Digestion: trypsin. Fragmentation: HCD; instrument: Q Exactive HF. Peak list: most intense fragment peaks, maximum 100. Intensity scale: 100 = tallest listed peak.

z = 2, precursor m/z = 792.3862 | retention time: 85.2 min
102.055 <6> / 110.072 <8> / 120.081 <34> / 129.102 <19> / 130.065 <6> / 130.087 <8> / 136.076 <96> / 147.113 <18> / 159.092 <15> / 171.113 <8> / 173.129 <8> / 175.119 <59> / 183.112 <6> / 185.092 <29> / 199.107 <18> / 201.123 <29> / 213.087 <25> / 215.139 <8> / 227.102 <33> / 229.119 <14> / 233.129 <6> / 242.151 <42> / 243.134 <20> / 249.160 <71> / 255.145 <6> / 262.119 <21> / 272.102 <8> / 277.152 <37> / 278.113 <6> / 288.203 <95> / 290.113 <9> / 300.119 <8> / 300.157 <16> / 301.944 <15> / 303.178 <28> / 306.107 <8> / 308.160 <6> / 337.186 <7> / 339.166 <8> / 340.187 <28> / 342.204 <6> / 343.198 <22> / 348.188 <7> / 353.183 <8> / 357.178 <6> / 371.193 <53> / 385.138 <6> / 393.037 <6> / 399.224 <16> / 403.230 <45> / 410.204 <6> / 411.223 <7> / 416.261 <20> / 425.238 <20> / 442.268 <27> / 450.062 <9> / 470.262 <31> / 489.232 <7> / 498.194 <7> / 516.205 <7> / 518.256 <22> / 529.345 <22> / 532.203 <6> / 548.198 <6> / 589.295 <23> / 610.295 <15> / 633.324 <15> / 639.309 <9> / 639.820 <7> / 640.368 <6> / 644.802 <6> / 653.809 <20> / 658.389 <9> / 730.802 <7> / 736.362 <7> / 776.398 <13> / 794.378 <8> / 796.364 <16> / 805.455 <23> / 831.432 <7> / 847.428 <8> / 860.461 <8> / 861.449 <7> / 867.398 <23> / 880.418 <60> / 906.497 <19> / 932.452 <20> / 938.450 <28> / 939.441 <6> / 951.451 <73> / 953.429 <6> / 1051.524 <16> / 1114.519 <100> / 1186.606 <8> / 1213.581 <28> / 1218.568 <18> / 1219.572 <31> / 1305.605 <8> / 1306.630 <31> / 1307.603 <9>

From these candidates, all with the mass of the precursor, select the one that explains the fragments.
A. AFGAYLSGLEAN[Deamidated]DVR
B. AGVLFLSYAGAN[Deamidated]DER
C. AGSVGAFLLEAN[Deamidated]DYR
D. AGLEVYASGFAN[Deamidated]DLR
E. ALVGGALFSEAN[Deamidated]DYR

Option: D; peptide: AGLEVYASGFAN[Deamidated]DLR. The b and y ion matches total 1 for A, 1 for B, 1 for C, 14 for D and 1 for E.

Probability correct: 99%
Annotated peaks: 175.119 is y1; 288.203 is y2; 403.230 is y3; 518.256 is y4; 589.295 is y5; 736.362 is y6; 880.418 is y8; 951.451 is y9; 1114.519 is y10; 1213.581 is y11; 242.151 is b3; 371.193 is b4; 470.262 is b5; 633.324 is b6; 353.183 is b4-H2O; 343.198 is a4; 442.268 is a5; 171.113 is internal-GL; 201.123 is internal-EV-CO; 215.139 is internal-LE-CO; 229.119 is internal-EV; 243.134 is internal-LE; 300.157 is internal-GLE; 342.204 is internal-LEV; 399.224 is internal-GLEV; 102.055 is Imm-E; 120.081 is Imm-F; 136.076 is Imm-Y